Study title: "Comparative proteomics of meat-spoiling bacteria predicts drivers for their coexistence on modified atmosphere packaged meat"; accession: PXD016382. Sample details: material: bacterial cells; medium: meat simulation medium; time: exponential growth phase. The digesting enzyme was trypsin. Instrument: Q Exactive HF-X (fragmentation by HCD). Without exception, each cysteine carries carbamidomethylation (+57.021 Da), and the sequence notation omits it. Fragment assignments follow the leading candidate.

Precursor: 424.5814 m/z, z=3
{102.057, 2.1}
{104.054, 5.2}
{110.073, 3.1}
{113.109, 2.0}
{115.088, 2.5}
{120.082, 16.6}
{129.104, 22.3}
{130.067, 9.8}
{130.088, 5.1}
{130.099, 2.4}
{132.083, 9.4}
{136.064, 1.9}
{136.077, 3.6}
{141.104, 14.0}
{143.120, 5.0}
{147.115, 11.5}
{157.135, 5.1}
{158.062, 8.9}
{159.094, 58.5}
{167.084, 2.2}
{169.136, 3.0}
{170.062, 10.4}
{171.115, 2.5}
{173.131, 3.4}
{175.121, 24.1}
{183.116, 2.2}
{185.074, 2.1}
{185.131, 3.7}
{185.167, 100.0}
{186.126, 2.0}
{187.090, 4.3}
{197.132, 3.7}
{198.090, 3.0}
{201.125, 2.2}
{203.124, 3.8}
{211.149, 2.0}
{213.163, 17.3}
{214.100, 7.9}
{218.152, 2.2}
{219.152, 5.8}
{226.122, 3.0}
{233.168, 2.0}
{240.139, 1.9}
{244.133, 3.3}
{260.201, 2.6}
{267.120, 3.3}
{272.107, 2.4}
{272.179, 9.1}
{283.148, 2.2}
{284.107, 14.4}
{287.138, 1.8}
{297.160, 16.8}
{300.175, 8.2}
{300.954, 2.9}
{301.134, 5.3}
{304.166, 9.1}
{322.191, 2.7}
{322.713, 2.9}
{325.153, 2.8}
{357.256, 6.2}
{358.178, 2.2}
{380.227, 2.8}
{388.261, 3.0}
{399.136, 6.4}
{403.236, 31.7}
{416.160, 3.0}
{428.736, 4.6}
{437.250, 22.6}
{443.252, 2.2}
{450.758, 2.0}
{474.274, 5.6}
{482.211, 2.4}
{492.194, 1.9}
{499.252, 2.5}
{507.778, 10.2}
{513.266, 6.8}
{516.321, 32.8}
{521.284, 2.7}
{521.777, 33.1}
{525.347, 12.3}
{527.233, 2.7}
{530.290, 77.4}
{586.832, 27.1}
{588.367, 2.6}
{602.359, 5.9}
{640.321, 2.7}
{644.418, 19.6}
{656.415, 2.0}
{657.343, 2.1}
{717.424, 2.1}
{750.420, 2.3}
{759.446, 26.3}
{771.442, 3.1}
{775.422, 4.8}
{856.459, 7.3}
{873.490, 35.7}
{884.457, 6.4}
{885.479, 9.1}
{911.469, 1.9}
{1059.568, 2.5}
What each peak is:
185.167: a2
530.290: y8++
159.094: imm(W)
873.490: y7
521.777: y8-NH3++
516.321: y4
403.236: y3
586.832: y9++
759.446: y6
175.121: y1
437.250: y7++
644.418: y5
213.163: b2
272.179: IW-CO internal
304.166: y2
300.175: IW internal
856.459: y7-NH3
301.134: WN internal
428.736: y7-NH3++
244.133: DK internal
416.160: WND internal
322.713: y5++
380.227: y6++
521.284: y8-H2O++
1059.568: y8
358.178: NDK internal
102.057: imm(E)
287.138: y2-NH3
Candidate: VIWNDKIVER, probability 99%
Modifications: none | Monoisotopic mass: 1270.7034 Da | Precursor mass error: +14.9 ppm | Cleavages seen: 9 of 9 | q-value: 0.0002 | Protein: D-alanine aminotransferase (dat, A0AAW9K5R7) | Location: 3-12 | Taxon: Carnobacterium maltaromaticum | Measured neutral mass: 1270.722 Da | Stretches of unproven order: none